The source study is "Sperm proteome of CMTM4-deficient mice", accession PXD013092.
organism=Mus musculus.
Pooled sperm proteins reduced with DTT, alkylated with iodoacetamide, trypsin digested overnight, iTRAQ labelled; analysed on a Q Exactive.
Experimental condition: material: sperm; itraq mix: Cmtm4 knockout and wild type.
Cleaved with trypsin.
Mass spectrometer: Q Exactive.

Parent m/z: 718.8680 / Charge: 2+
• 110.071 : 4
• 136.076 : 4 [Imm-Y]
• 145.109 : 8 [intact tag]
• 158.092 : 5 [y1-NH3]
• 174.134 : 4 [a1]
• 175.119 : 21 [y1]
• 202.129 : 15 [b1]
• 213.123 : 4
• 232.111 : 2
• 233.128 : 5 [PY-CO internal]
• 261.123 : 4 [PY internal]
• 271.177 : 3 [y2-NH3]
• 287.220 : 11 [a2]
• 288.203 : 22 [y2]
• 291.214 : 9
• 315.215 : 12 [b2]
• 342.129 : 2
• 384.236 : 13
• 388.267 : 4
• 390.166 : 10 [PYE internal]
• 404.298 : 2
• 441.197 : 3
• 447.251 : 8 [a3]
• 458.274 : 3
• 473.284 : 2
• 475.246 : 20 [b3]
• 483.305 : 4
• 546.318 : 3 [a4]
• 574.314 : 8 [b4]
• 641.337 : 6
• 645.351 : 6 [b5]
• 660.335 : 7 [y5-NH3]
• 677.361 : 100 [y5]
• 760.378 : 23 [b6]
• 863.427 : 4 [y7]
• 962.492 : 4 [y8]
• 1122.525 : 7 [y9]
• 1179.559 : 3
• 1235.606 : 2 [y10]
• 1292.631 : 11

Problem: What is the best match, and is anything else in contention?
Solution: (itraq4)-GIC(cam)VADPYEIR
Probability: 0.99
Other contenders: -

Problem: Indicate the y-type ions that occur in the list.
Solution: y1, y2, y5, y7, y8, y9 and y10.

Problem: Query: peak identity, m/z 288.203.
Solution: Peak at m/z 288.203, assigned y2: the last 2 residues (IR), charge 1+.

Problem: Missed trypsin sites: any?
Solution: There are none.

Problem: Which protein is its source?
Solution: Complement C3 (C3, P01027), residues 814 to 824.